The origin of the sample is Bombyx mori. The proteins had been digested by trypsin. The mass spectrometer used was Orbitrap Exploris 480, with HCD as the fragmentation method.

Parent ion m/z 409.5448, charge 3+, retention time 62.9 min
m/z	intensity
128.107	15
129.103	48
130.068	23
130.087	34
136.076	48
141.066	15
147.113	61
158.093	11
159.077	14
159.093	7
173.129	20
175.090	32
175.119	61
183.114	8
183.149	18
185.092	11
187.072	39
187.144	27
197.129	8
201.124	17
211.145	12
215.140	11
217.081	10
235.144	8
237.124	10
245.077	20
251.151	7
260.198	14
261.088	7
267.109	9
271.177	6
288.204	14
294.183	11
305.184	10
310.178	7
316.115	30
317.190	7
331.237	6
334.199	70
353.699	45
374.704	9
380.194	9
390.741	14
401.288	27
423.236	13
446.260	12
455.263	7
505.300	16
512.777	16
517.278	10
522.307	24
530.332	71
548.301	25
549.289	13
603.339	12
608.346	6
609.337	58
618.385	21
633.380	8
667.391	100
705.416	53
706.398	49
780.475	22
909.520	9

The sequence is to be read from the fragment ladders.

Given a precursor m/z of 409.5448 and a charge of 3+, the neutral mass equals 1225.613 Da.

The y series goes from the C-terminus, and its starting value is water plus a proton (19.018):
y1 175.119: +156.101 = R
y2 288.204: +113.085 = L/I
y3 401.288: +113.084 = L/I
y4 530.332: +129.044 = E
y5 667.391: +137.059 = H
y6 780.475: +113.084 = L/I
y7 909.520: +129.045 = E
Delta (MH+ - last y): 317.10 = possibly M + W (order not shown)

What the steps support is [gap 317.10]ELHELLR; they leave the rest open. L is written for L/I.

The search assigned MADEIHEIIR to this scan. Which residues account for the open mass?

- MAD: calculated 317.105, observed 317.10
The whole peptide comes to 1225.613 Da, against 1225.613 measured.

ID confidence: secure, 99%
Ion assignments: 175.119 y1; 288.204 y2; 401.288 y3; 530.332 y4; 667.391 y5; 334.199 y5++; 780.475 y6; 390.741 y6++; 909.520 y7; 455.263 y7++; 512.777 y8++; 548.301 y9++; 158.093 y1-NH3; 271.177 y2-NH3; 446.260 y7-H2O++; 175.090 a2; 316.115 int. ADE; 380.194 int. EIH